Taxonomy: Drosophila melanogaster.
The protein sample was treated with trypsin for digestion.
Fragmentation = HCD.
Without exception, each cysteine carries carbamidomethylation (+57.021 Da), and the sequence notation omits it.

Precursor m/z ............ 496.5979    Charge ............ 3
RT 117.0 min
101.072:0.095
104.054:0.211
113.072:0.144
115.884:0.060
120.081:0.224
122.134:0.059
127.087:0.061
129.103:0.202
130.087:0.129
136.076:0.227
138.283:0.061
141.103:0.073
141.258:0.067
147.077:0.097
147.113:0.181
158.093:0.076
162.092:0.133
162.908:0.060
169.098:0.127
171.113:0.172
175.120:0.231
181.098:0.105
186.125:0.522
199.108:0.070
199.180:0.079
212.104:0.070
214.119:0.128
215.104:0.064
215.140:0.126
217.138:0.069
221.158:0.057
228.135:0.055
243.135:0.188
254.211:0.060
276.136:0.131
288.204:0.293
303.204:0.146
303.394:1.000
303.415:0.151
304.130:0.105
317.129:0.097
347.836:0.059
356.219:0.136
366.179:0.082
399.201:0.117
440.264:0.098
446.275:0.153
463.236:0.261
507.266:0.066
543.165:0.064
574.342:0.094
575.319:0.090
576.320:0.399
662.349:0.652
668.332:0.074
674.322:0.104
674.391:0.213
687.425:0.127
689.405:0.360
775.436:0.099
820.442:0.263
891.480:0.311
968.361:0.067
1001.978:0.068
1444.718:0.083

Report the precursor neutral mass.
1486.772 Da, from (m/z − 1.00728) × 3.

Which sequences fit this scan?
NVANPTAMLLCGVK - confident

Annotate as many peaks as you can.
imm. M	104.054
y1-H2O	129.103
y1-NH3	130.087
y1	147.113
a2	186.125
b2	214.119
y3	303.204
int CGV	317.129
b4	399.201
y4	463.236
y5	576.320
y6	689.405
y7	820.442
y8	891.480
Probably co-isolated: IELINQLSETGLR, 3+, precursor 495.95. Ions: y1 175.120, b2 243.135, y2 288.204, b3 356.219, y4 446.275, y5 575.319, y6 662.349, y7 775.436